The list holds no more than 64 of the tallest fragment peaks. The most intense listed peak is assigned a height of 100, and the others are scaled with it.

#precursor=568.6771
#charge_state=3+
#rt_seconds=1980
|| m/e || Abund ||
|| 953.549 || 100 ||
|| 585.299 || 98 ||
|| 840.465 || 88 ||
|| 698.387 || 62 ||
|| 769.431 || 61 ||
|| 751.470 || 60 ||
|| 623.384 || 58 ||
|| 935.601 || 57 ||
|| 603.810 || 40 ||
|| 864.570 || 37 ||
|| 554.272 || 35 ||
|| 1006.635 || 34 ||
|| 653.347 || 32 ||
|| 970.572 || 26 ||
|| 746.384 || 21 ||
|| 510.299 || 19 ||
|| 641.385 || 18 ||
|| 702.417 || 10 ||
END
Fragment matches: 510.299 [y(4)+], 623.384 [y(5)+ +I], 751.470 [y(6)+ +K], 864.570 [y(7)+ +L], 935.601 [y(8)+ +A], 1006.635 [y(9)+ +A], 585.299 [b(5)+], 698.387 [b(6)+ +I], 769.431 [b(7)+ +A], 840.465 [b(8)+ +A], 953.549 [b(9)+ +L], 641.385 [b(12)++ +KIS]
ID: RVEAEIAALKISYLK
Confidence: firm
Elemental formula: C78H134N20O22
Precursor mass error: +6.6 ppm
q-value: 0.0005
Observed mass: 1703.009 Da
Order not fixed by the main ion series: R1-E5, Y13-K15

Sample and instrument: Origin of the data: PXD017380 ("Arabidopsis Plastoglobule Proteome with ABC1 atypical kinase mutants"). The sample is from Arabidopsis thaliana. Sample details: strain: Col-0; time: 2.5 weeks growth; medium: soil, 16 hour photoperiod. Protease used: trypsin. The mass spectrometer was Q Exactive.